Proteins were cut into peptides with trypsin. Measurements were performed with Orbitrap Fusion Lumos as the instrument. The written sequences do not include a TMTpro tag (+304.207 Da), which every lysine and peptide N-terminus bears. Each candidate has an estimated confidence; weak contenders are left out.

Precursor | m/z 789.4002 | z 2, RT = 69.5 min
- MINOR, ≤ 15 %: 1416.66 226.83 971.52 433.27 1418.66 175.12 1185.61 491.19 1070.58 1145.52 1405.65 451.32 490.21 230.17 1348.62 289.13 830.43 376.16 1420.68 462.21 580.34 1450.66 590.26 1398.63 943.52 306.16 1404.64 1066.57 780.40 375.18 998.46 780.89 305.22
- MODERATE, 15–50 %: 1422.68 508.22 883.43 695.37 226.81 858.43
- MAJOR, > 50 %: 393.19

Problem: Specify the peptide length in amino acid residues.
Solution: 10 residues.

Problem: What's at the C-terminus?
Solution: Residue: arginine (R).

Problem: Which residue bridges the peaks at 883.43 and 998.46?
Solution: Gap 115.03: aspartate (D), residue mass 115.03.

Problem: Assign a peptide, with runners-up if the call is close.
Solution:
1. QFDYLVN[+0.9840]SMR, 0.99

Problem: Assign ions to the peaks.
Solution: y1+ at 175.12; y2+ at 306.16; y3+ at 393.19; y4+ at 508.22; y7+ at 883.43; y8+ at 998.46; y9+ at 1145.52; b1+ at 433.27; b2+ at 580.34; b3+ at 695.37; b4+ at 858.43; b5+ at 971.52; b6+ at 1070.58; b7+ at 1185.61; y2-NH3+ at 289.13; y3-H2O+ at 375.18; y3-NH3+ at 376.16; y4-H2O+ at 490.21; y4-NH3+ at 491.19; y5-NH3+ at 590.26; a4+ at 830.43; a5+ at 943.52; prec-H2O++ at 780.40; prec-NH3++ at 780.89; whole tag at 305.22

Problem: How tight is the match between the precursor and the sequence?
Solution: Taking 789.4013 as the calculated m/z, the error equals -1.4 ppm.